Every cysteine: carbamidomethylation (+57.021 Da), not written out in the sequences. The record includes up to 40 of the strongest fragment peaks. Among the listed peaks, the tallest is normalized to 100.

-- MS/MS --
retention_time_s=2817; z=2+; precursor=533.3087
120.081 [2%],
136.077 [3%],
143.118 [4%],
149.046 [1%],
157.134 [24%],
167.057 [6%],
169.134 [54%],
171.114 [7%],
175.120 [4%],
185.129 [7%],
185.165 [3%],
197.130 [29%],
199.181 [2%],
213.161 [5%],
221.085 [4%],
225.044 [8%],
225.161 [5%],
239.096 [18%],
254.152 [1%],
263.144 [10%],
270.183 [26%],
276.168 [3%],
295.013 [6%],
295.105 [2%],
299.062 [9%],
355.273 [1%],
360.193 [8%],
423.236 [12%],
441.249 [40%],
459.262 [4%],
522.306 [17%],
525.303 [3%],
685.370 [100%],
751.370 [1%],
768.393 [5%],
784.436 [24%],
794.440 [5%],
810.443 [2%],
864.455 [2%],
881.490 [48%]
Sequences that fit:
- ALPVYVFTR: 90%
Matched intensity: 74% | Bond coverage: 7 of 8 | Organism: Homo sapiens | Order not fixed by the main ion series: A1-L2
Interpreted peaks:
685.370,y5
169.134,int(PV-CO)
881.490,y7
441.249,y7 2+
197.130,int(PV)
784.436,y6
157.134,a2
522.306,y4
423.236,y3
360.193,int(PVY)
185.129,b2
175.120,y1
459.262,int(PVYV)
276.168,y2
136.077,immonium Y
120.081,immonium F

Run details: Organism: Homo sapiens. The experiment used HCD for fragmentation.